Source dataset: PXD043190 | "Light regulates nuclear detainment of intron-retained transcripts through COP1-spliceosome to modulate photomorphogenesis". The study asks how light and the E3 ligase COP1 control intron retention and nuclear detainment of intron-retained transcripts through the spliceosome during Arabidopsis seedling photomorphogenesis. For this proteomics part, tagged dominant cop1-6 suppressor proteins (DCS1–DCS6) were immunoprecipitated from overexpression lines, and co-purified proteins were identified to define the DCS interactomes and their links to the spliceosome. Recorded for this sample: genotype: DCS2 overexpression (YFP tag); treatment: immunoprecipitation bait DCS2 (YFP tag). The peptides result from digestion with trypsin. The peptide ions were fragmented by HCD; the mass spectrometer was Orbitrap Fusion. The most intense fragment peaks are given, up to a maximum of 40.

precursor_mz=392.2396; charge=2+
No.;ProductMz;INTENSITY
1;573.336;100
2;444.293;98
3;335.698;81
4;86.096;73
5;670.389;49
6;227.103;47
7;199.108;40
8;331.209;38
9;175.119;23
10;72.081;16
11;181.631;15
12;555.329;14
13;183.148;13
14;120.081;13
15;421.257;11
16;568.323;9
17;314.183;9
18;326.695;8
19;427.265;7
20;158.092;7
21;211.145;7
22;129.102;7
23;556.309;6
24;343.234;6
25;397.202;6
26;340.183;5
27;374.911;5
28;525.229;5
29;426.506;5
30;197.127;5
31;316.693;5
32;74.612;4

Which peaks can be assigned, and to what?
y1 +R 175.119, y3 +GV 331.209, y4 +I 444.293, y5 +E 573.336, y6 +P 670.389, y6++ 335.698, b2 +LP 211.145, b3 +E 340.183, y1-NH3 158.092, y3-NH3 314.183, y4-NH3 427.265, y5-H2O 555.329, y5-NH3 556.309, y6-H2O++ 326.695, a2 183.148, int. PE-CO 199.108, int. PE 227.103, immonium V 72.081, immonium L/I 86.096

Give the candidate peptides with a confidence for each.
1. LPEIGVR (98%)

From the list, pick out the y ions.
y1, y3, y4, y5 and y6.